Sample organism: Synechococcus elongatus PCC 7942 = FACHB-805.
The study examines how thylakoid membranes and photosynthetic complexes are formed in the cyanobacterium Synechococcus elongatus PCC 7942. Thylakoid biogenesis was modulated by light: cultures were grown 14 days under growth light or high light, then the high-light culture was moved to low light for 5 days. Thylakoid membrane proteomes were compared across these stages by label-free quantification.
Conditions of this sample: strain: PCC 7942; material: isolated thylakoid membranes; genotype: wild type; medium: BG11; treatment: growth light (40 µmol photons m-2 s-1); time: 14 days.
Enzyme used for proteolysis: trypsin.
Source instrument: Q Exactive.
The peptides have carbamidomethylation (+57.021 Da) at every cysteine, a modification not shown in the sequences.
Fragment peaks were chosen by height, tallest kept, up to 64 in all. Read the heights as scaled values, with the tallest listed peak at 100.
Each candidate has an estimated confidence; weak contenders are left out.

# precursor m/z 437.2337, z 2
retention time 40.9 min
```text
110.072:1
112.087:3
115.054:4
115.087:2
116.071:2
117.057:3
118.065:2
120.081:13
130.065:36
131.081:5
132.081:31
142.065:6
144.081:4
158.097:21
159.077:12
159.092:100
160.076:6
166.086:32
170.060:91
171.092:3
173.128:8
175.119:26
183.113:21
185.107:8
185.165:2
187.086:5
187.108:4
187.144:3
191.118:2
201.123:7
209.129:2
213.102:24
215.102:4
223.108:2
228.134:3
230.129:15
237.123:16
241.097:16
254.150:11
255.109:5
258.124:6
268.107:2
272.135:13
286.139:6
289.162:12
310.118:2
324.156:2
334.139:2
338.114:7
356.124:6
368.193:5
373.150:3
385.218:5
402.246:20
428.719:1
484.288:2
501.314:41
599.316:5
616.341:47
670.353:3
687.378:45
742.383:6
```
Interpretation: WADVLNR - 0.99
Mods: none
Chemical formula: C39H60N12O11
Calculated monoisotopic mass: 872.4505 Da
Error: +2.7 ppm
Explained intensity: 45%
Bond coverage: 6 of 6
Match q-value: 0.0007
Observed mass: 872.453 Da
Order not shown by the fragments: none
Annotation: [(159.09, "W immonium"), (616.34, "y(5)"), (687.38, "y(6)"), (501.31, "y(4)"), (175.12, "y(1)"), (402.25, "y(3)"), (230.13, "a(2)"), (272.14, "y(2)-NH3"), (289.16, "y(2)"), (258.12, "b(2)"), (286.14, "internal ADV"), (385.22, "y(3)-NH3"), (599.32, "y(5)-NH3"), (187.11, "internal DV-CO"), (215.10, "internal DV"), (228.13, "internal LN"), (373.15, "b(3)"), (670.35, "y(6)-NH3"), (112.09, "R-NH3 immonium"), (484.29, "y(4)-NH3"), (428.72, "p-NH3++")]